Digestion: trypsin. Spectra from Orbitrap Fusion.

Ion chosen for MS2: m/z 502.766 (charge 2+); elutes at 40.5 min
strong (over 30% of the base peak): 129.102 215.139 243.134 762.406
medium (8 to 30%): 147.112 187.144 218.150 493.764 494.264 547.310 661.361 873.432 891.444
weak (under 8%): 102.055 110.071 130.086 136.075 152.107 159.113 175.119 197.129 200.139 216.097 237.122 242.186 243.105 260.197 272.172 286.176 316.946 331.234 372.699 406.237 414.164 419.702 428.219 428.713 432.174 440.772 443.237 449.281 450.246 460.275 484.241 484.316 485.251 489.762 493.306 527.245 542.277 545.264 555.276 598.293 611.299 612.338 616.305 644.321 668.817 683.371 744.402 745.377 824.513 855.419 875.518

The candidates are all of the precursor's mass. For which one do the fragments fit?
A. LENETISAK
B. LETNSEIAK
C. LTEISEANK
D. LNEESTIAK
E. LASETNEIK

LETNSEIAK, option B. b and y ions matched: 5 for A, 10 for B, 4 for C, 4 for D and 4 for E.

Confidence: 98%
Ions assigned:
147.112: y1
218.150: y2
331.234: y3
460.275: y4
547.310: y5
661.361: y6
762.406: y7
891.444: y8
243.134: b2
545.264: b5
129.102: y1-H2O
130.086: y1-NH3
200.139: y2-H2O
644.321: y6-NH3
744.402: y7-H2O
745.377: y7-NH3
372.699: y7-H2O²⁺
873.432: y8-H2O
527.245: b5-H2O
215.139: a2
493.764: precursor-H2O²⁺
216.097: internal TN
432.174: internal ETNS
102.055: Imm-E
494.264: precursor-H2O²⁺ iso1